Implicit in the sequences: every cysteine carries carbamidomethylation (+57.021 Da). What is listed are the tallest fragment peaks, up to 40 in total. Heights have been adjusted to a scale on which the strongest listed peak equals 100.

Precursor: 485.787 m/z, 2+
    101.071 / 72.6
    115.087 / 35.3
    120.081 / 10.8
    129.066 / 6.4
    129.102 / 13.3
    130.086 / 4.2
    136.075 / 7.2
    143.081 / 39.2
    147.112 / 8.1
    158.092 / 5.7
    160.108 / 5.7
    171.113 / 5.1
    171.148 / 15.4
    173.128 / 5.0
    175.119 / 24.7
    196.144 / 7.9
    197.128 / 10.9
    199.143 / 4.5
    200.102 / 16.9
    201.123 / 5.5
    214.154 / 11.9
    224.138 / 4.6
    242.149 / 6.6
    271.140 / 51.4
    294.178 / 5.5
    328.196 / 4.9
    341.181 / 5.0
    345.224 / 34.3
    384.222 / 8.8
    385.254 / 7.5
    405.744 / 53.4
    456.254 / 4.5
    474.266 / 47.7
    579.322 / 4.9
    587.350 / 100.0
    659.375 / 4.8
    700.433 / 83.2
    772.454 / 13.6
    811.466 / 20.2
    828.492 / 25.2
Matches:
- AAQIIEGIR (0.99)
Mods: none | Theoretical neutral mass: 969.5607 Da | Intensity explained: 82% | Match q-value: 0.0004
Peak assignments: y1 = 175.119, y3 = 345.224, y4 = 474.266, y5 = 587.350, y5++ = 294.178, y6 = 700.433, y7 = 828.492, b2 = 143.081, b3 = 271.140, b4 = 384.222, y1-NH3 = 158.092, y3-NH3 = 328.196, y4-H2O = 456.254, y7-NH3 = 811.466, y7-H2O++ = 405.744, a2 = 115.087, int GI = 171.113, int AQ = 200.102, int QI-CO = 214.154, int QI = 242.149, immonium Q = 101.071

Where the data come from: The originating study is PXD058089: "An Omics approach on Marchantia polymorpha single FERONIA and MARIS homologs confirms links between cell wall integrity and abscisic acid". The sample analysed here came from Marchantia polymorpha. Proteins were subjected to digestion with trypsin. Instrument: Q Exactive Plus; fragmentation: HCD.